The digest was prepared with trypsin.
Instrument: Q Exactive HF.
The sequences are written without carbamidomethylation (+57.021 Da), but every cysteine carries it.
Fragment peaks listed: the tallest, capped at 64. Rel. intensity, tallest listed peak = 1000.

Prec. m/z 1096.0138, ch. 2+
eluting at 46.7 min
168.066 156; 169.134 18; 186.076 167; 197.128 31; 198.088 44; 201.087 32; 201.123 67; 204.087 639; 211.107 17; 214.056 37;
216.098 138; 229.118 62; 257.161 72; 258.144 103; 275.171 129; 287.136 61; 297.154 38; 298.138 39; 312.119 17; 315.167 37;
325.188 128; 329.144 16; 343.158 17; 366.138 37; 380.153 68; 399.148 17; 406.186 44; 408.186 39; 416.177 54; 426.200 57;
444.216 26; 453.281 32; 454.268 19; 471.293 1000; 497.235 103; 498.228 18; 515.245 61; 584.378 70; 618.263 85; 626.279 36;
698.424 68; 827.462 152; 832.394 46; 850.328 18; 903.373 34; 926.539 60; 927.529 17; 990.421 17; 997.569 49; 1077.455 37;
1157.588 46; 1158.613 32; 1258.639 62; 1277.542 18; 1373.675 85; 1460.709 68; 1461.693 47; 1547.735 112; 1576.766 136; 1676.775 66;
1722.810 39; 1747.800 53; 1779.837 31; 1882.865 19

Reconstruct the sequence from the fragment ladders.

With a charge of 2+, the precursor at m/z 1096.0138 amounts to 2190.013 Da as a neutral molecule.

y series (read from the C-terminus; start 19.018, water plus a proton):
y2 275.171: +256.153 = a gap that could be K + Q
y4 471.293: +196.122 = a gap that could be P + V
y5 584.378: +113.085 = L/I
y6 698.424: +114.046 = N
y7 827.462: +129.038 = E
y8 926.539: +99.077 = V
y9 997.569: +71.030 = A
y10 1157.588: +160.019 = C(+57.02)
y11 1258.639: +101.051 = T
y12 1373.675: +115.036 = D
y13 1460.709: +87.034 = S
y14 1547.735: +87.026 = S
y15 1676.775: +129.040 = E
y16 1747.800: +71.025 = A
Taking the last y ion from MH+ leaves 443.22 = a gap (residues unknown)

b series | from N-terminus | start H+ (1.007):
b2 229.118: +228.111 = a gap that could be D + L/I, or E + V, or M + P
b4 444.216: +215.098 = a gap that could be N + T, or Q + S
b5 515.245: +71.029 = A

Putting the steps together: {228.111}{215.098}AESSDTCAVENL{196.122}{256.153}. This is not a full sequence. Mass does not tell L from I, so L stands for either.

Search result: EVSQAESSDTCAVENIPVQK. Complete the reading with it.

EV weighs 228.111, for the gap of 228.111.
SQ weighs 215.091, for the gap of 215.098.
PV weighs 196.121, for the gap of 196.122.
QK weighs 256.154, for the gap of 256.153.
The whole peptide comes to 2190.011 Da, against 2190.013 measured.

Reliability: secure, 99%
Ion assignments: [(169.134, "int. PV-CO"), (197.128, "int. PV"), (198.088, "int. SQ-H2O"), (201.087, "int. AE"), (201.123, "a2"), (211.107, "b2-H2O"), (216.098, "int. SQ"), (229.118, "b2"), (257.161, "y2-H2O"), (258.144, "y2-NH3"), (275.171, "y2"), (287.136, "int. SQA"), (297.154, "int. VSQ-H2O"), (298.138, "b3-H2O"), (315.167, "int. VSQ"), (325.188, "int. NIP"), (329.144, "int. QAE"), (416.177, "int. SQAE"), (426.200, "b4-H2O"), (444.216, "b4"), (453.281, "y4-H2O"), (454.268, "y4-NH3"), (471.293, "y4"), (497.235, "b5-H2O"), (498.228, "b5-NH3"), (515.245, "b5"), (584.378, "y5"), (626.279, "b6-H2O"), (698.424, "y6"), (827.462, "y7"), (926.539, "y8"), (997.569, "y9"), (1157.588, "y10"), (1258.639, "y11"), (1373.675, "y12"), (1460.709, "y13"), (1547.735, "y14"), (1676.775, "y15"), (1747.800, "y16")]